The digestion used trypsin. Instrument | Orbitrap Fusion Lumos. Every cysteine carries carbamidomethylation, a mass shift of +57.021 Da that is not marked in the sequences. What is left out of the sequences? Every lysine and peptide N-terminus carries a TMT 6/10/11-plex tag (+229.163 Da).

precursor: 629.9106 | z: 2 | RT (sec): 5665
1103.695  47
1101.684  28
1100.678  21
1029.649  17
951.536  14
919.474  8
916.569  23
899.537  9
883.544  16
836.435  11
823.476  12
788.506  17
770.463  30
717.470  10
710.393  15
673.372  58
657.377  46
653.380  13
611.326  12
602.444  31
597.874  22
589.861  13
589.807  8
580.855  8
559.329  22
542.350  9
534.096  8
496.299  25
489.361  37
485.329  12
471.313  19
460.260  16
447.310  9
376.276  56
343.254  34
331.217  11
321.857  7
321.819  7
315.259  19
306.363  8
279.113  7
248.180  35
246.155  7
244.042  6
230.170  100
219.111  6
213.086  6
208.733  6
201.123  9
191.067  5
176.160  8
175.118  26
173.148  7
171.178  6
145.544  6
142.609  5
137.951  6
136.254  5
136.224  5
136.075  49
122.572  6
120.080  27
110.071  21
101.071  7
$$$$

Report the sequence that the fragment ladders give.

The 2+ precursor at m/z 629.9106 corresponds to a neutral mass of 1257.807 Da.

The y ladder begins at 19.018 (water plus a proton) and is read from the C-terminus:
y1 376.276: +357.258 = K(+229.16)
y2 489.361: +113.085 = L/I
y3 602.444: +113.083 = L/I
y4 717.470: +115.026 = D
y5 788.506: +71.036 = A
y6 916.569: +128.063 = Q
From: last y ion; to: whole peptide (MH+); difference: 342.24 = L/I with the terminal +229.16

b series, reading in from the N-terminus, initial value a proton (1.007):
b1 343.254: +342.247 = L/I with the terminal +229.16
b2 471.313: +128.059 = Q
b3 542.350: +71.037 = A
b4 657.377: +115.027 = D
b5 770.463: +113.086 = L/I
b6 883.544: +113.081 = L/I
Final b -> MH+ less water: 357.26 = K(+229.16)

Calculated mass 1257.806 Da; matched peptide IQADILK. Note that the steps do not separate L from I.

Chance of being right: 99%
What each peak is:
- y1+, 376.276
- y2+, 489.361
- y3+, 602.444
- y4+, 717.470
- y5+, 788.506
- y6+, 916.569
- b1+, 343.254
- b2+, 471.313
- b3+, 542.350
- b4+, 657.377
- b5+, 770.463
- b6+, 883.544
- y6-NH3+, 899.537
- a1+, 315.259
- immonium Q, 101.071
- cleaved tag, 230.170
Probably mixed in: TEVNYTQLVDLHAR (3+), giving y1+ 175.118, y2+ 246.155, b2+ 460.260, y4+ 496.299, b3+ 559.329, y5+ 611.326, b4+ 673.372, y6+ 710.393, y7+ 823.476, b5+ 836.435, y8+ 951.536